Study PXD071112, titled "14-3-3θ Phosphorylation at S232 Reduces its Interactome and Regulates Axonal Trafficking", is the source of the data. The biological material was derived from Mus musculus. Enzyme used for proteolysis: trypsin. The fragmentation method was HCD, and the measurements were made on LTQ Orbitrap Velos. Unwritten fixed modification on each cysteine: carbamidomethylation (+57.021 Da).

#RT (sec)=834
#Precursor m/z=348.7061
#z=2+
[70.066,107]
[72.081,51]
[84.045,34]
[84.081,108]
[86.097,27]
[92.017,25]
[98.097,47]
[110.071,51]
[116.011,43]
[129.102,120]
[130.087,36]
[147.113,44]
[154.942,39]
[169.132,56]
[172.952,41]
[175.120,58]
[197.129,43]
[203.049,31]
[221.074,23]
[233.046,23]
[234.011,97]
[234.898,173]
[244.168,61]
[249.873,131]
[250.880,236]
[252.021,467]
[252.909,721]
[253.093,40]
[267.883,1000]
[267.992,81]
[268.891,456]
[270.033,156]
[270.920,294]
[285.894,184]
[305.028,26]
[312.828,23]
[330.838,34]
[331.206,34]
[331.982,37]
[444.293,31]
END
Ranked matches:
1. [+26.0157]-VAANAPK 30%
Fragment assignments: 70.066: imm P, 72.081: imm V, 84.081: imm K-NH3, 98.097: a1, 129.102: y1-H2O, 130.087: y1-NH3, 147.113: y1, 169.132: a2, 197.129: b2, 244.168: y2